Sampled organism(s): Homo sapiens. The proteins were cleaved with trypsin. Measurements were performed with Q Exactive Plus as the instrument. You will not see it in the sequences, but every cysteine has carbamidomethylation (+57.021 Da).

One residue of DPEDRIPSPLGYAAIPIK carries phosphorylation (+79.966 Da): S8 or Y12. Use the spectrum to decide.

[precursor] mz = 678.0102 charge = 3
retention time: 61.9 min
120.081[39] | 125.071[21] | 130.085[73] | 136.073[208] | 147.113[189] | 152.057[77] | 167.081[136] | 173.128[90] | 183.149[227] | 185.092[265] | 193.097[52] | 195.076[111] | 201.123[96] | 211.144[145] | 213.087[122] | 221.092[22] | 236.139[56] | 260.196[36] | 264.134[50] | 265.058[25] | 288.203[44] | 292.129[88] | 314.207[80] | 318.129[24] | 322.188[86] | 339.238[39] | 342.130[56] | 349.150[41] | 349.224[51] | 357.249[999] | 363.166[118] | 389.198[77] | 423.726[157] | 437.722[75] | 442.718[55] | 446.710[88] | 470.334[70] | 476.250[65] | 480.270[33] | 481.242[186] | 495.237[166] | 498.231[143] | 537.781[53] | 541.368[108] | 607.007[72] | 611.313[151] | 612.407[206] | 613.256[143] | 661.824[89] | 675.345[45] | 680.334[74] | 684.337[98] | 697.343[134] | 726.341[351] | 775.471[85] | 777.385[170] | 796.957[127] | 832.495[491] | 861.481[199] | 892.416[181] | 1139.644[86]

The ion evidence from y7 at 775.471 and y8 at 832.495 matches a modified S8 and not a modification on Y12. The site is S8, and the peptide is written DPEDRIPS[Phospho]PLGYAAIPIK.

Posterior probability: 99%
What each peak is: 357.249: y3; 832.495: y8; 726.341: b6; 185.092: a2; 183.149: internal-IP-CO; 612.407: y6; 861.481: y16-H3PO4^2; 147.113: y1; 892.416: b8-H3PO4; 495.237: b9-H3PO4^2; 611.313: internal-PEDRI; 211.144: internal-IP; 613.256: b5; 498.231: internal-PEDR; 697.343: b13-H3PO4^2; 796.957: y15-H3PO4^2; 213.087: b2; 363.166: internal-GYAA; 195.076: b2-H2O; 541.368: y5; 661.824: b12-H3PO4^2; 292.129: internal-GYA; 446.710: b8-H3PO4^2; 775.471: y7; 130.085: y1-NH3; 470.334: y4; 342.130: b3; 193.097: internal-GY-CO; 339.238: y3-H2O; 260.196: y2; 265.058: internal-PS[Phospho]; 221.092: internal-GY